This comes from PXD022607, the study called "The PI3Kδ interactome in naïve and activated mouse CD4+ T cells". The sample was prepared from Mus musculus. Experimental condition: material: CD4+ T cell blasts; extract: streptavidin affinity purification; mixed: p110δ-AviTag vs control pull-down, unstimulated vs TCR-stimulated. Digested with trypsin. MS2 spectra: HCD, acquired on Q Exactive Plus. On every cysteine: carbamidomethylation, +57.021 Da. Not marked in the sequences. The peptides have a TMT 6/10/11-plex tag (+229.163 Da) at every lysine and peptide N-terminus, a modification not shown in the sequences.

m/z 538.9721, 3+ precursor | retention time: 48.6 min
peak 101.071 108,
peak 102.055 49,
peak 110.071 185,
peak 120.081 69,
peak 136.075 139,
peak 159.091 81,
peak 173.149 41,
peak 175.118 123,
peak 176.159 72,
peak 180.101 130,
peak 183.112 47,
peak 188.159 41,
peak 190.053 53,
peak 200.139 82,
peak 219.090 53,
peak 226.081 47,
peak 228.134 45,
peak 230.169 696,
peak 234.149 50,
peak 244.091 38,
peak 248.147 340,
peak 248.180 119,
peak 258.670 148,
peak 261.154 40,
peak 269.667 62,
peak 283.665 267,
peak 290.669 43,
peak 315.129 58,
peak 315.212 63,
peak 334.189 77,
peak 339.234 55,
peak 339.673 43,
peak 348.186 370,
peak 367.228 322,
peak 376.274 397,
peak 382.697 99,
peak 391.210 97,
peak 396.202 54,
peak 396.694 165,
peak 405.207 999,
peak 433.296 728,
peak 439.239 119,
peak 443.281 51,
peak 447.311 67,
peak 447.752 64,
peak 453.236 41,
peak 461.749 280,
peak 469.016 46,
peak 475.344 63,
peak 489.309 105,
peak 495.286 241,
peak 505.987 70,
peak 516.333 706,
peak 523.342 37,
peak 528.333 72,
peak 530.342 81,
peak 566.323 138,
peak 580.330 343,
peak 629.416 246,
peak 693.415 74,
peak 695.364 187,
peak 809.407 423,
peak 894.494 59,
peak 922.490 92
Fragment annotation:
376.27 → y1
433.30 → y2
580.33 → y3
290.67 → y3^2
693.42 → y4
367.23 → b1
495.29 → b2
248.15 → b2^2
566.32 → b3
283.67 → b3^2
695.36 → b4
348.19 → b4^2
809.41 → b5
405.21 → b5^2
922.49 → b6
461.75 → b6^2
516.33 → y3-64
258.67 → y3-64^2
629.42 → y4-64
339.67 → b4-17^2
396.20 → b5-18^2
396.69 → b5-17^2
453.24 → b6-17^2
339.23 → a1
894.49 → a6
200.14 → internal NL-28
226.08 → internal EN-18
228.13 → internal NL
244.09 → internal EN
315.13 → internal AEN
101.07 → immonium Q
102.06 → immonium E
110.07 → immonium H
230.17 → cleaved tag
Best match: HQAENLLM[Oxidation]GK (confident)
Modifications: oxidation on M8
Theoretical neutral mass: 1613.8965 Da
Explained intensity: 78%
Protein's organism: Mus musculus
Observed mass: 1613.894 Da
Order not fixed by the main ion series: none